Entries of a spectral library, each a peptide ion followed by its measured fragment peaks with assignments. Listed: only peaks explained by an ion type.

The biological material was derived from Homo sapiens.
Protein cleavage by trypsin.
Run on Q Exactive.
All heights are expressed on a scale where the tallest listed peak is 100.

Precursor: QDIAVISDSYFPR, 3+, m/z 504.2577
120.081 4 F immonium
136.076 5 Y immonium
173.129 4 int IS-CO
175.120 8 y1
185.129 2 int IA
201.124 7 int IS
203.066 2 int SD
229.118 2 int DI
244.093 8 b2
255.145 7 y2-NH3
272.173 13 y2
300.155 5 int DIA
329.183 4 a3
340.151 8 b3-NH3
357.177 11 b3
399.224 4 int DIAV
402.213 3 y3-NH3
410.203 16 b4-H2O
419.241 33 y3
428.215 16 b4
499.290 6 a5
509.276 8 b5-H2O
527.282 15 b5
582.304 39 y4
669.338 92 y5
784.363 49 y6
853.387 38 y7-H2O
871.396 100 y7
Chance of being right: 99%

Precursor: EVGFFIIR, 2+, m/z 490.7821
120.081 8 F immonium
175.119 3 y1
201.124 7 a2
211.108 2 b2-H2O
233.166 3 int FI-CO
261.160 2 int FI
271.177 3 y2-NH3
288.204 4 y2
352.167 3 int GFF
401.288 14 y3
415.200 2 b4-H2O
548.358 49 y4
752.447 100 y6
Chance of being right: 99%

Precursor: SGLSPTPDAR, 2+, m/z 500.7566
127.050 2 b2-H2O
175.119 6 y1
201.123 3 int LS
246.151 18 y2
258.145 5 b3
345.176 3 b4
441.215 2 y4-NH3
458.239 14 y4
559.281 4 y5
638.327 7 y6-H2O
656.339 100 y6
743.375 86 y7
Chance of being right: 99%

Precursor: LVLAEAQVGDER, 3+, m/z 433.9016
175.119 13 y1
213.160 13 b2
284.197 2 int VLA
287.137 4 y2-NH3
304.162 95 y2
314.172 11 int LAE
326.243 12 b3
385.208 7 int LAEA
397.281 8 b4
419.189 8 y3
476.211 100 y4
575.279 96 y5
686.314 32 y6-NH3
703.337 24 y6
903.424 46 y8
Chance of being right: 99%